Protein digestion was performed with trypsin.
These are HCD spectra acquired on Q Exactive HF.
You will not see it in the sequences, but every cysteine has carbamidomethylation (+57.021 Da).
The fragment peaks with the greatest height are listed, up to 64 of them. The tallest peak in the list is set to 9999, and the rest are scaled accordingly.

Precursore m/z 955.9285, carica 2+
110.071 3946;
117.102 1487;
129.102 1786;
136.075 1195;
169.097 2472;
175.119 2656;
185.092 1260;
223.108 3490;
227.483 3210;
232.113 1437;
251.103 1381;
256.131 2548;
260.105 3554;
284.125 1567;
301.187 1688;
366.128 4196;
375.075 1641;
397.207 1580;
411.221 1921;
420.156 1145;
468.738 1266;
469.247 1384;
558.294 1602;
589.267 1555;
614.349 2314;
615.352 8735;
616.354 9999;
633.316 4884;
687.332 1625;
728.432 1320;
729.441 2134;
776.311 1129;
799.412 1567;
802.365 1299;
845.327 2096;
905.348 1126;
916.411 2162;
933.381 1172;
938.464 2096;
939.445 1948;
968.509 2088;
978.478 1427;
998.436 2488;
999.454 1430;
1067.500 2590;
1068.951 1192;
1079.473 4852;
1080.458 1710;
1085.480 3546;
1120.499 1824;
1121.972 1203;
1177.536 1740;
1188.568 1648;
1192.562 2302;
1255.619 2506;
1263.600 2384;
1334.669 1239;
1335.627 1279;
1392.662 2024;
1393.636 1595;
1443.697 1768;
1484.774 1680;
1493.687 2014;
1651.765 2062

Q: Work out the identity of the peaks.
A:
- y8, 1079.473
- b2, 260.105
- y10, 1263.600
- y9, 1192.562
- y7, 916.411
- y14, 1651.765
- y12, 1493.687
- y3, 411.221
- y1-H2O, 129.102
- y5, 687.332
- y4, 558.294
- a2, 232.113
- y6, 802.365
- Y immonium, 136.075

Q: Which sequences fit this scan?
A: VCSATEAIYNDEFYTK
Probability correct: 0.99

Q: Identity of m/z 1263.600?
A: The peak at m/z 1263.600 is y10: the last 10 residues (AIYNDEFYTK), charge 1+.